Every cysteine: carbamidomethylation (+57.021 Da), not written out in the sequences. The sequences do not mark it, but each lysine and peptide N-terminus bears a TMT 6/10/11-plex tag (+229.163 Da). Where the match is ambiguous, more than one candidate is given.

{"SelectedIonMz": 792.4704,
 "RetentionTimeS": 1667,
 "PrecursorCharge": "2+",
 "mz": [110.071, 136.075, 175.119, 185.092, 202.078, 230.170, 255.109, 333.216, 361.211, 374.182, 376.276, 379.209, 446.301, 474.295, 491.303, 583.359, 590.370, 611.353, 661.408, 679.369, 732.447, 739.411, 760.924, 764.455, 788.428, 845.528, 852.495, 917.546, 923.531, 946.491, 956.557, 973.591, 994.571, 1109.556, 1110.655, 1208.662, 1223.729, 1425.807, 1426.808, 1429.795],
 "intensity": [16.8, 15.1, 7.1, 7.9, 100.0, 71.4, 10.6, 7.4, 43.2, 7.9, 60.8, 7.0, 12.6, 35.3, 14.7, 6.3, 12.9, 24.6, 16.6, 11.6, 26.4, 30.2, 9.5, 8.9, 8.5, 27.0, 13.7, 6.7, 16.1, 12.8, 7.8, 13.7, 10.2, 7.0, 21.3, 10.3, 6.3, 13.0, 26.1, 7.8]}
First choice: MIHQLAAVDK [99%]
Mods: only the fixed ones
Molecular formula: C65[13C]8H124N16[15N]2O18S
Calculated mass: 1582.9271 Da
Precursor mass error: -0.5 ppm
Matched intensity: 66%
Bonds covered: 9 of 9
Measured neutral mass: 1582.926 Da
Fragment assignments: intact tag 230.170, y1 376.276, b1 361.211, b2 474.295, b4 739.411, y6 845.528, y5 732.447, b3 611.353, y8 1110.655, immonium H 110.071, y4 661.408, b6 923.531, y2 491.303, b5 852.495, y7 973.591, y3 590.370, a2 446.301, b9 1208.662, b7 994.571, y7-NH3 956.557, a1 333.216, int IHQ 379.209, y9 1223.729, a3 583.359

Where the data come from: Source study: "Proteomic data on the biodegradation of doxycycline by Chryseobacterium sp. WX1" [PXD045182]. This sample is of Chryseobacterium sp. P567 origin. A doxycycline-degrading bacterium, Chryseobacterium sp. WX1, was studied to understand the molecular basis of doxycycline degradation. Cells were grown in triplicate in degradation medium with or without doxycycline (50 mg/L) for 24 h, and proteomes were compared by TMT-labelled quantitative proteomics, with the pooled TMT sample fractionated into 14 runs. Sample details: strain: WX1; material: cells; time: 24 h; medium: doxycycline degradation medium. Enzymatic digestion was performed using trypsin. Acquisition details: instrument Orbitrap Exploris 480, fragmentation HCD.